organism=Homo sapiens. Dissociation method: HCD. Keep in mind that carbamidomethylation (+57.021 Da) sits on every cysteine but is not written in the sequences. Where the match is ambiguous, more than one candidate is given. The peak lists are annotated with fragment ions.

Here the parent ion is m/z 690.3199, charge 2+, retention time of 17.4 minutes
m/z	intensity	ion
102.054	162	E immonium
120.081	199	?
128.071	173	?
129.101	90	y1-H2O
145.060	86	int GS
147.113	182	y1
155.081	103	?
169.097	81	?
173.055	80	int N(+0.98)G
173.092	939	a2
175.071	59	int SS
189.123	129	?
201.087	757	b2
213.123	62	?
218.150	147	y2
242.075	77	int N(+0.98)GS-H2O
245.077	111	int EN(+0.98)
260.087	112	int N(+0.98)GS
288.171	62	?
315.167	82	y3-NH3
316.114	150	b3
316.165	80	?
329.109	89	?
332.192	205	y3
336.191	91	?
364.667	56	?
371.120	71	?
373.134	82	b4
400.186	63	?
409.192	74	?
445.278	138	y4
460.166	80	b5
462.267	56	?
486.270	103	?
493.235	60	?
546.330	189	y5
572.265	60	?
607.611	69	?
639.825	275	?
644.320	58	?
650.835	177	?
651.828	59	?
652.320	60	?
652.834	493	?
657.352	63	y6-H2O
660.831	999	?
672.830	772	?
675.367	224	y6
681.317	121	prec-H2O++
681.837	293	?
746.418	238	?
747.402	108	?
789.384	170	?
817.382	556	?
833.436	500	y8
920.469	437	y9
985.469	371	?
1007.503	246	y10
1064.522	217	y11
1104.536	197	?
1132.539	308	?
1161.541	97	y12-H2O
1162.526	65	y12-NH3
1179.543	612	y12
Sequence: AEN(+0.98)GSSSAETLNAK
Estimated probability: 0.99
Modifications: deamidation on N3
Molecular formula: C54H90N16O26
Calculated mass: 1378.6212 Da
Precursor error: +2.9 ppm
Matched intensity: 48%
Backbone bonds with an ion: 11 of 13
Protein match: Myosin light chain kinase, smooth muscle (MYLK, Q15746)
Position in protein: 993-1006
Precursor neutral mass: 1378.625 Da